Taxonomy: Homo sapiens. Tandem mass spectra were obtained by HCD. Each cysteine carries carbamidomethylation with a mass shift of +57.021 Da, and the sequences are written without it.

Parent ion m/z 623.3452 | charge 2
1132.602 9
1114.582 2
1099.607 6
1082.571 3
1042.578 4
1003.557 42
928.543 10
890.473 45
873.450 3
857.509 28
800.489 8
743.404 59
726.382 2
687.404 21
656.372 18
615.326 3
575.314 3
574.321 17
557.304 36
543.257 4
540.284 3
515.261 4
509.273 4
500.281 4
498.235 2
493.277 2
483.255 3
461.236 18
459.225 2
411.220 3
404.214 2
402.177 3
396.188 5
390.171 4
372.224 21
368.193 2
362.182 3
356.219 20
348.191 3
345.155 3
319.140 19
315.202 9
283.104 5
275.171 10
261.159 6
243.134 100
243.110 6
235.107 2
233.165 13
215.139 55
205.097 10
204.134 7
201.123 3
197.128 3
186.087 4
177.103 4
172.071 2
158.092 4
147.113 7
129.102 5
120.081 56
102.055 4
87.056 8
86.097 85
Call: IELFSVGQGPAK
Certainty: 0.99
Modified residues: none
Calculated mass: 1244.6765 Da
Precursor mass error: -0.5 ppm
Source protein: Glycylpeptide N-tetradecanoyltransferase 1 (NMT1, P30419)
Protein positions: 96-107
Taxon: Homo sapiens
Order taken from the database: P10-A11
Peak labels:
mz,ion
243.134,b2
86.097,immonium L/I
743.404,y8
120.081,immonium F
215.139,a2
890.473,y9
1003.557,y10
557.304,y6
372.224,y4
356.219,b3
656.372,y7
233.165,internal LF-28
1132.602,y11
315.202,y3
147.113,y1
261.159,internal LF
243.110,internal GQG
129.102,y1-18
186.087,internal GQ
500.281,y5
102.055,immonium E
158.092,internal GQ-28
483.255,y5-17
201.123,y2-17
873.450,y9-17
348.191,internal LFS
235.107,internal FS
726.382,y8-17
493.277,y10-18^2+
1114.582,y11-18
Another precursor seems to contribute: FGNAGLLLGEAGK (2+, m/z 623.84): y2 204.134, b2 205.097, y3 275.171, b3 319.140, y4 404.214, y5 461.236, y6 574.321, y7 687.404, y8 800.489, y9 857.509, y10 928.543, y12 1099.607